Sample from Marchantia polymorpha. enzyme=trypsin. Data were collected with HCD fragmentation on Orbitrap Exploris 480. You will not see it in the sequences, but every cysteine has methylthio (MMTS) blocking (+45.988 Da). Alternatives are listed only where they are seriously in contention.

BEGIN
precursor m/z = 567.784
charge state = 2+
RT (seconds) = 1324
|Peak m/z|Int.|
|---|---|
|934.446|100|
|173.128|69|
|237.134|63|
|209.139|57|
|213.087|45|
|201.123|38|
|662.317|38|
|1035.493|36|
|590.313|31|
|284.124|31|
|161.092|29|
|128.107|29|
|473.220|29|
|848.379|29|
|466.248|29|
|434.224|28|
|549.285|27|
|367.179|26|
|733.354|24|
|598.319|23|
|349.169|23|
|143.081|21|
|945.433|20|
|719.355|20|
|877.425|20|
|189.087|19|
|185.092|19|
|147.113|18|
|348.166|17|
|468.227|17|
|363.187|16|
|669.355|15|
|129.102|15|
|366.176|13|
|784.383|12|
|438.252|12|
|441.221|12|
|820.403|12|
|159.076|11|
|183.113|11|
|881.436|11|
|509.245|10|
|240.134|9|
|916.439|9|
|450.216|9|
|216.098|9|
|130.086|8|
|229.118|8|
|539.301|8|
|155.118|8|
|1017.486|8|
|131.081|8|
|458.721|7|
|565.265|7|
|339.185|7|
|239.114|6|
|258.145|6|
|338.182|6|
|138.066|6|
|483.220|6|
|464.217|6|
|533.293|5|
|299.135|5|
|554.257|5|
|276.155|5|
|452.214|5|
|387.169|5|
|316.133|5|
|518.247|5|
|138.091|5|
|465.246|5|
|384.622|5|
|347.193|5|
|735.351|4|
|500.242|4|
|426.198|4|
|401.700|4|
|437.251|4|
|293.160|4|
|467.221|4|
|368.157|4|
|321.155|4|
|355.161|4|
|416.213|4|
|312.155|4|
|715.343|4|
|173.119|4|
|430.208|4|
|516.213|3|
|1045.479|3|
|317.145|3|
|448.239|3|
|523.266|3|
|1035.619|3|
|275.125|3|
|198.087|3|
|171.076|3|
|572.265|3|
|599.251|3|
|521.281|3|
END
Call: VTGGTEGVASEK
P(correct): 99%
Next best: none
Molecular formula: C46H79N13O20
Calculated mass: 1133.5564 Da
Share of listed intensity explained: 36%
Bond coverage: 11 of 11
Protein's organism: Marchantia polymorpha
Specificity: one end was not made by the enzyme
Residues the ladder does not order: none
Ion assignments:
y1-H2O 129.10
y1-NH3 130.09
y1 147.11
a2 173.13
b2-H2O 183.11
int. TGG-H2O 198.09
b2 201.12
int. TGG 216.10
b3-H2O 240.13
b3 258.15
y2 276.16
int. TGGT 317.15
y3 363.19
y8-H2O++ 401.70
b5 416.21
y9-H2O++ 430.21
y4 434.22
y10-H2O++ 458.72
y11-H2O++ 509.25
y11++ 518.25
y5 533.29
y6 590.31
y7 719.36
y8 820.40
y9 877.43
y10-H2O 916.44
y10 934.45
y11-H2O 1017.49
y11 1035.49